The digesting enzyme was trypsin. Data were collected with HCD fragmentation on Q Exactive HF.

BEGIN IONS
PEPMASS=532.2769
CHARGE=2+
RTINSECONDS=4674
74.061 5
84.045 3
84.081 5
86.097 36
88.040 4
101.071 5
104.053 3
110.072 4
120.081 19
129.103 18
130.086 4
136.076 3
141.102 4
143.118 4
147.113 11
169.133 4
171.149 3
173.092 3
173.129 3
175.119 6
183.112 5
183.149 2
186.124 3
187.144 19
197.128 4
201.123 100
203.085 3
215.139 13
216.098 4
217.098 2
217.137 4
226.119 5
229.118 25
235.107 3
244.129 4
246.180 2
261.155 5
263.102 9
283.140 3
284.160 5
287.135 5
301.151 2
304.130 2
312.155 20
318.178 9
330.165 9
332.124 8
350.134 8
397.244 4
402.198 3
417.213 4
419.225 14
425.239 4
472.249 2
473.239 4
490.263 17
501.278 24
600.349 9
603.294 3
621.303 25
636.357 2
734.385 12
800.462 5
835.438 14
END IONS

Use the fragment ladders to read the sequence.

The precursor ion (m/z 532.2769, charge 2+) has a neutral mass of 1062.539 Da.

Start at 19.018 (water plus a proton) and follow the y series from the C-terminus:
y1 147.113: +128.095 = K
y2 261.155: +114.042 = N
y3 318.178: +57.023 = G
y4 419.225: +101.047 = T
y5 490.263: +71.038 = A
y6 621.303: +131.040 = M
y7 734.385: +113.082 = L/I
y8 835.438: +101.053 = T
What remains between the final y ion and the whole peptide (MH+)? 228.11 = maybe D + L/I, or E + V, or M + P; order not shown

Start at 1.007 (a proton) and follow the b series from the N-terminus:
b2 229.118: +228.111 = maybe D + L/I, or E + V, or M + P; order not shown
b3 330.165: +101.047 = T

These singly charged ions give only part of the sequence: (228.111 Da)TLMATGNK. Read L as L or I.

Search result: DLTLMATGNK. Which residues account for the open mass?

The gap of 228.111 is DL, calculated 228.111.
Total: 1062.538 Da calculated, 1062.539 Da from the precursor.

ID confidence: near certain
Interpreted peaks: 147.113: y1, 261.155: y2, 318.178: y3, 419.225: y4, 490.263: y5, 621.303: y6, 734.385: y7, 835.438: y8, 229.118: b2, 330.165: b3, 129.103: y1-H2O, 130.086: y1-NH3, 244.129: y2-NH3, 301.151: y3-NH3, 402.198: y4-NH3, 472.249: y5-H2O, 473.239: y5-NH3, 603.294: y6-H2O, 312.155: b3-H2O, 425.239: b4-H2O, 88.040: a1, 201.123: a2, 173.092: internal-AT, 187.144: internal-LT-CO, 197.128: internal-LT-H2O, 203.085: internal-MA, 215.139: internal-LT, 304.130: internal-MAT, 74.061: immonium T, 84.081: immonium K-NH3, 86.097: immonium L/I, 104.053: immonium M